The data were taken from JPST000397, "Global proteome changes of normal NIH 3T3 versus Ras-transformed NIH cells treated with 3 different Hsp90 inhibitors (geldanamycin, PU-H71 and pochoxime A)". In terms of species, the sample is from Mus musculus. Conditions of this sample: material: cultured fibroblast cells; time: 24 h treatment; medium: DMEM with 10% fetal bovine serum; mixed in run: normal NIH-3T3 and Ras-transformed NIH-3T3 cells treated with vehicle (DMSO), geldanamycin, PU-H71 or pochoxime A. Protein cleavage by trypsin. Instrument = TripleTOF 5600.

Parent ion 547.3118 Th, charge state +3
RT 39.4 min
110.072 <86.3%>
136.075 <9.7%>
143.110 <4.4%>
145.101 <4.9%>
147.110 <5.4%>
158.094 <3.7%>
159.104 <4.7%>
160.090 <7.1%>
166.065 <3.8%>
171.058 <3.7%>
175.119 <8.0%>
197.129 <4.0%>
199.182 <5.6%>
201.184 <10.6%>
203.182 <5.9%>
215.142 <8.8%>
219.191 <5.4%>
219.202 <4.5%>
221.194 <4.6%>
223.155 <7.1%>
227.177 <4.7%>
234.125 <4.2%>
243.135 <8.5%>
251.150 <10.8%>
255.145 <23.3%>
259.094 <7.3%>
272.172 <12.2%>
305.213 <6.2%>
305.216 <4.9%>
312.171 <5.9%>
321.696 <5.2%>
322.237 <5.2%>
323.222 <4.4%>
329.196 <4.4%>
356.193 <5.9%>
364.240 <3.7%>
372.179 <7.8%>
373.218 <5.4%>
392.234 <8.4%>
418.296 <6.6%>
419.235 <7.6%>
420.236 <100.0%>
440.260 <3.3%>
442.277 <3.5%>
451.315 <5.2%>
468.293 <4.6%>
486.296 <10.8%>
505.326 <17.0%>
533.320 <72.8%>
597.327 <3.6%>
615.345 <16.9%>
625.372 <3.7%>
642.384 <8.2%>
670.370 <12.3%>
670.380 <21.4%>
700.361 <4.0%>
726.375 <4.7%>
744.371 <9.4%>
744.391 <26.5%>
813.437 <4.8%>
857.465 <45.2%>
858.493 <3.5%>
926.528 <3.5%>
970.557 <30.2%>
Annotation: y1 +R at 175.119; y2 +P at 272.172; y3 +T at 373.218; y4 +I at 486.296; y5 +E at 615.345; y6 +E at 744.391; y7 +L at 857.465; y8 +L at 970.557; b1 +(+304.21)-D at 420.236; b2 +L at 533.320; b3 +H at 670.380; b4++ +L at 392.234; y1-NH3 at 158.094; y2-NH3 at 255.145; y3-NH3 at 356.193; y4-H2O at 468.293; y5-H2O at 597.327; y6-H2O at 726.375; a2 at 505.326; a3 at 642.384; int(LH-CO) at 223.155; int(LE) at 243.135; int(LH) at 251.150; int(EE) at 259.094; H immonium at 110.072; intact tag at 305.213
Best candidate: (+304.21)-DLHLLEEITPR
Confidence: 99%
Error: -6.8 ppm
Protein match: Utrophin (Utrn, E9Q6R7)
Position in protein: 1007-1017
Organism: Mus musculus
Order taken from the database: none